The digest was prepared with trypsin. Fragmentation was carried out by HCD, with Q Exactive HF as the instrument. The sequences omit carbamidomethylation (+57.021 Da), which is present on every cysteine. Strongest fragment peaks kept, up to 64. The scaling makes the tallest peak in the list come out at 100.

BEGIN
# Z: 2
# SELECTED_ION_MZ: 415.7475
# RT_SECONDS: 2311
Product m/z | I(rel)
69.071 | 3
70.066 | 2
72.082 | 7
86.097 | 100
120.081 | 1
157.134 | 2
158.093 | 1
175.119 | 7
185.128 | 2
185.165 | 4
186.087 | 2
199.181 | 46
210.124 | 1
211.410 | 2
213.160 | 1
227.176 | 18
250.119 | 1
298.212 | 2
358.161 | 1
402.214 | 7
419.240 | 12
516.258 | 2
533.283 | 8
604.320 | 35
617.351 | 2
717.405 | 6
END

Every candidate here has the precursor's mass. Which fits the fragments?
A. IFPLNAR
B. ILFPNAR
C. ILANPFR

Best fit: C

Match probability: 99%
Identified fragments:
immonium P 70.066
immonium L/I 86.097
immonium F 120.081
internal LA-CO 157.134
y1-NH3 158.093
y1 175.119
internal LA 185.128
internal AN 186.087
a2 199.181
b2 227.176
b3 298.212
y3-NH3 402.214
y3 419.240
y4-NH3 516.258
y4 533.283
y5 604.320
y6 717.405